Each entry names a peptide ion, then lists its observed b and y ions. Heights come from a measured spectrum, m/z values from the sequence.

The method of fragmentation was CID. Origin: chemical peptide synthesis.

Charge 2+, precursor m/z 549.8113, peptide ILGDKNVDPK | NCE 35
227.175 <2> b2
244.166 <42> y2
284.197 <1> b3
321.184 <1> b6^2+
350.703 <1> y6^2+
359.193 <1> y3
399.224 <1> b4
408.217 <1> y7^2+
436.727 <1> y8^2+
458.261 <1> y4
476.759 <1> b9^2+
493.269 <2> y9^2+
527.319 <2> b5
572.304 <1> y5
641.362 <1> b6
700.399 <1> y6
740.430 <1> b7
815.426 <1> y7
855.457 <100> b8
872.447 <5> y8
952.510 <1> b9
985.531 <1> y9

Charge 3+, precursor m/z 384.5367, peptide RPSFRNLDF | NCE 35
166.086 <16> y1
171.100 <1> b3^2+
254.161 <3> b2
281.113 <3> y2
322.685 <1> b5^2+
332.674 <1> y5^2+
341.193 <1> b3
379.706 <1> b6^2+
394.197 <1> y3
406.208 <1> y6^2+
436.248 <10> b7^2+
449.725 <2> y7^2+
488.262 <1> b4
493.762 <100> b8^2+
498.251 <1> y8^2+
508.240 <1> y4
644.363 <1> b5
664.341 <1> y5
811.410 <1> y6

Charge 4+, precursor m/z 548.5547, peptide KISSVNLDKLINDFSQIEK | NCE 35
195.123 <1> y3^2+
242.186 <2> b2
258.163 <3> b5^2+
259.153 <2> y4^2+
276.155 <3> y2
302.669 <5> y5^2+
315.184 <5> b6^2+
329.194 <1> b9^3+
329.218 <1> b3
366.889 <1> b10^3+
371.727 <6> b7^2+
376.203 <8> y6^2+
389.239 <5> y3
404.583 <1> b11^3+
416.250 <5> b4
429.240 <3> b8^2+
433.716 <3> y7^2+
442.598 <4> b12^3+
445.582 <1> y11^3+
480.940 <20> b13^3+
483.924 <2> y12^3+
490.738 <7> y8^2+
515.319 <32> b5
517.298 <9> y4
521.619 <6> y13^3+
529.963 <19> b14^3+
559.633 <4> y14^3+
592.656 <1> y15^3+
601.660 <1> b16^3+
604.330 <80> y5
606.372 <21> b11^2+
621.667 <1> y16^3+
629.362 <12> b6
639.354 <3> b17^3+
663.393 <10> b12^2+
667.869 <3> y11^2+
682.369 <9> b18^3+
688.372 <1> y18^3+
720.906 <100> b13^2+
725.383 <29> y12^2+
742.446 <1> b7
751.398 <14> y6
781.925 <10> y13^2+
794.441 <6> b14^2+
837.957 <1> b15^2+
838.946 <17> y14^2+
857.473 <1> b8
866.425 <5> y7
888.481 <1> y15^2+
901.986 <8> b16^2+
931.997 <1> y16^2+
958.528 <1> b17^2+
975.513 <1> y17^2+
980.468 <1> y8
1032.055 <1> y18^2+
1206.636 <1> y10
1334.731 <1> y11

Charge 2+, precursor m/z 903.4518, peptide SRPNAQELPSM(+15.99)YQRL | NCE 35
288.203 <1> y2
392.191 <1> b7^2+
448.733 <1> b8^2+
455.236 <4> b4
497.259 <2> b9^2+
512.268 <7> y8^2+
526.273 <5> b5
576.790 <4> y9^2+
579.325 <8> y4
614.293 <2> b11^2+
654.332 <15> b6
676.337 <7> y11^2+
726.360 <7> y5
733.359 <8> y12^2+
781.885 <30> y13^2+
783.374 <100> b7
813.392 <7> y6
837.904 <81> b14^2+
896.458 <24> b8
910.445 <30> y7
993.511 <3> b9
1023.529 <65> y8
1080.543 <9> b10
1152.572 <4> y9
1227.579 <3> b11
1280.630 <8> y10
1351.667 <4> y11
1390.642 <6> b12
1465.710 <3> y12
1518.701 <2> b13
1562.763 <26> y13

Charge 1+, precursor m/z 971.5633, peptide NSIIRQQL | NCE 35
315.166 <34> b3
388.219 <5> y3
428.250 <9> b4
544.320 <14> y4
584.352 <100> b5
657.404 <15> y5
712.410 <37> b6
770.488 <15> y6
840.469 <65> b7
857.520 <22> y7

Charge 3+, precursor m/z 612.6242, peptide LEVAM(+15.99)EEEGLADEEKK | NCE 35
202.629 <1> y3^2+
243.134 <9> b2
267.150 <1> y4^2+
275.208 <1> y2
324.664 <1> y5^2+
342.202 <2> b3
360.182 <1> y6^2+
404.250 <1> y3
413.239 <1> b4
416.724 <1> y7^2+
445.235 <1> y8^2+
509.756 <1> y9^2+
533.293 <1> y4
560.275 <1> b5
574.278 <3> y10^2+
638.799 <2> y11^2+
648.320 <1> y5
689.317 <1> b6
712.316 <6> y12^2+
719.357 <1> y6
747.835 <27> y13^2+
797.369 <100> y14^2+
818.360 <1> b7
832.441 <1> y7
845.380 <1> b15^2+
861.891 <10> y15^2+
889.463 <1> y8
947.403 <1> b8
1004.424 <1> b9
1018.505 <1> y9
1117.508 <1> b10
1147.548 <1> y10
1188.545 <1> b11
1276.590 <1> y11
1303.572 <1> b12

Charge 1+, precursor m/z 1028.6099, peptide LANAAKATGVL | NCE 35
299.171 <1> b3
370.208 <3> b4
389.239 <1> y4
441.246 <8> b5
569.341 <5> b6
588.372 <7> y6
640.378 <20> b7
659.409 <4> y7
730.446 <1> y8
741.425 <20> b8
798.447 <11> b9
844.489 <5> y9
897.515 <100> b10
915.526 <3> y10

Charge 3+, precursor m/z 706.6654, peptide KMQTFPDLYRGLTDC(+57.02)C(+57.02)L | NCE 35
245.128 <1> b4^2+
260.143 <1> b2
292.133 <12> y2
318.662 <1> b5^2+
367.189 <1> b6^2+
388.201 <1> b3
424.702 <1> b7^2+
452.163 <13> y3
481.244 <2> b8^2+
489.249 <2> b4
497.726 <1> y8^2+
567.190 <17> y4
579.258 <20> y9^2+
635.800 <4> y10^2+
636.317 <9> b5
640.826 <79> b10^2+
668.238 <27> y5
669.337 <25> b11^2+
693.313 <11> y11^2+
725.879 <100> b12^2+
733.370 <3> b6
741.839 <8> y12^2+
776.403 <73> b13^2+
781.322 <4> y6
815.374 <10> y13^2+
833.917 <70> b14^2+
838.343 <16> y7
848.397 <5> b7
865.897 <3> y14^2+
913.932 <78> b15^2+
929.927 <3> y15^2+
961.481 <2> b8
993.947 <94> b16^2+
994.444 <94> y8
995.447 <79> y16^2+
1124.544 <1> b9
1157.508 <1> y9
1270.592 <1> y10
1450.751 <1> b12
1482.672 <1> y12

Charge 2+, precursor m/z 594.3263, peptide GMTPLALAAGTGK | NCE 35
189.069 <4> b2
204.134 <3> y2
290.117 <30> b3
305.182 <4> y3
309.184 <1> y7^2+
344.703 <1> y8^2+
362.203 <13> y4
387.170 <1> b4
401.245 <1> y9^2+
433.241 <14> y5
449.771 <57> y10^2+
500.254 <59> b5
500.295 <59> y11^2+
504.278 <50> y6
565.816 <89> y12^2+
571.291 <14> b6
617.362 <19> y7
684.375 <18> b7
688.399 <9> y8
755.412 <13> b8
801.483 <4> y9
826.449 <12> b9
883.471 <5> b10
898.536 <100> y10
984.518 <5> b11
999.583 <17> y11
1041.540 <5> b12

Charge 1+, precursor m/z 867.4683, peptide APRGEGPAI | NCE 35
300.192 <1> y3
325.198 <15> b3
357.213 <5> y4
382.220 <7> b4
486.256 <1> y5
511.262 <100> b5
543.277 <5> y6
568.284 <11> b6
665.337 <1> b7
699.378 <78> y7
736.374 <21> b8
796.431 <6> y8

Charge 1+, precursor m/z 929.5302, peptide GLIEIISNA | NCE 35
284.197 <2> b3
291.130 <1> y3
404.214 <4> y4
413.239 <19> b4
517.298 <5> y5
526.324 <63> b5
639.408 <100> b6
646.341 <6> y6
726.440 <54> b7
759.425 <9> y7
840.483 <47> b8
872.509 <1> y8

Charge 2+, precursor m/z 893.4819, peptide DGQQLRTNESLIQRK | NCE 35
301.114 <1> b3
303.214 <1> y2
400.206 <1> b7^2+
429.173 <1> b4
431.272 <1> y3
437.261 <1> y7^2+
457.228 <1> b8^2+
494.283 <1> y8^2+
521.749 <1> b9^2+
542.257 <1> b5
544.357 <1> y4
565.265 <1> b10^2+
621.807 <1> b11^2+
622.857 <1> y10^2+
657.441 <1> y5
678.349 <1> b12^2+
679.399 <1> y11^2+
698.358 <2> b6
742.379 <1> b13^2+
743.428 <1> y12^2+
744.473 <9> y6
799.406 <1> b7
807.458 <3> y13^2+
820.429 <15> b14^2+
835.968 <100> y14^2+
873.515 <3> y7
913.449 <1> b8
987.558 <1> y8
1042.491 <7> b9
1088.606 <2> y9
1129.523 <1> b10
1242.607 <2> b11
1244.707 <1> y10
1355.691 <2> b12
1357.791 <1> y11
1483.750 <2> b13
1639.851 <1> b14